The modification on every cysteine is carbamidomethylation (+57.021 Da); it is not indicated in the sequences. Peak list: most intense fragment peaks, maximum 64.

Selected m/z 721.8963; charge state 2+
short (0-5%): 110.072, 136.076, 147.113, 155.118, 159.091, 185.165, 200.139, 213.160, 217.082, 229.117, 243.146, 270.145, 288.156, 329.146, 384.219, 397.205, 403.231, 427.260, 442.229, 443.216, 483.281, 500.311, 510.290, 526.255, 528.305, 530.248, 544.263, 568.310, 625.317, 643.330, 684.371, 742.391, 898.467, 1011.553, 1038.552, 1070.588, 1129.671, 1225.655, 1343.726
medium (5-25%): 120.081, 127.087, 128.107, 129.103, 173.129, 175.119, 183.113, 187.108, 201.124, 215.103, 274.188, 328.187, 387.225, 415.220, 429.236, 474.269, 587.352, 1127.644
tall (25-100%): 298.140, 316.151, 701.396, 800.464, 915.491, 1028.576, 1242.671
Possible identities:
  VTDVIDVNIAEVR - high
Chemical formula: C62H107N17O22; Calculated monoisotopic mass: 1441.7777 Da; Error: +0.3 ppm; Bond coverage: 12 of 12; From protein: Exoribonuclease 2 (rnb, A0A7H8UG99)
Annotation: a2 = 173.129, y1 = 175.119, b2-H2O = 183.113, int. VI-CO = 185.165, int. DV-CO = 187.108, b2 = 201.124, int. VI = 213.160, int. DV = 215.103, int. TD = 217.082, int. ID = 229.117, y2 = 274.188, a3 = 288.156, b3-H2O = 298.140, b3 = 316.151, int. DVI = 328.187, int. DVN = 329.146, a4 = 387.225, b4-H2O = 397.205, y3 = 403.231, b4 = 415.220, int. TDVI = 429.236, int. IDVN = 442.229, int. DVID = 443.216, y4 = 474.269, a5 = 500.311, b5-H2O = 510.290, b5 = 528.305, y5 = 587.352, b6-H2O = 625.317, b6 = 643.330, y6-NH3 = 684.371, y6 = 701.396, y7 = 800.464, y8-NH3 = 898.467, y8 = 915.491, y9-NH3 = 1011.553, y9 = 1028.576, y10 = 1127.644, y11-NH3 = 1225.655, y11 = 1242.671, y12 = 1343.726

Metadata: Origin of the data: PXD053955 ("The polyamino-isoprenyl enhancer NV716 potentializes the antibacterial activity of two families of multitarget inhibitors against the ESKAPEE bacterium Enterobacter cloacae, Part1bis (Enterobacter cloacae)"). Sample organism: Enterobacter cloacae. Sample details: strain: ATCC 23355; material: cell lysate; extract: streptavidin enrichment of click-labelled proteins. The protease here was trypsin. Tandem mass spectra were obtained on Q Exactive Plus. Fragment peaks have been charge-reduced to 1+ wherever their charge could be determined.